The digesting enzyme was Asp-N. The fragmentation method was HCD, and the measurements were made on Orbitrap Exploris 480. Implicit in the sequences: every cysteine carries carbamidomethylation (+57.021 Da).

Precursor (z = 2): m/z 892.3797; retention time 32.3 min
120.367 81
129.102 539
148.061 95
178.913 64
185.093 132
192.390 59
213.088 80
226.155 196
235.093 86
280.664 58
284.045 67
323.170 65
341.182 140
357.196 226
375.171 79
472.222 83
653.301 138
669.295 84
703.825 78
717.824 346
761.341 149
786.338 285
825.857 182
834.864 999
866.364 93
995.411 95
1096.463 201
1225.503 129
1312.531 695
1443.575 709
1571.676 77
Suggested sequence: DPKMSETERQSMESE (confident, 99%)
Formula: C69H114N20O31S2; Theoretical neutral mass: 1782.7400 Da; Matched intensity: 72%; Backbone bonds with an ion: 10 of 14; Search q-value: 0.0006; Stretches of unproven order: R9-E13
Ion assignments:
y1	148.06
a2	185.09
b2	213.09
int. PK	226.16
y2	235.09
b3-H2O	323.17
b3	341.18
int. PKM	357.20
b4	472.22
y13 2+	786.34
y14-H2O 2+	825.86
y14 2+	834.86
y7	866.36
y8	995.41
y9	1096.46
y10	1225.50
y11	1312.53
y12	1443.58
y13	1571.68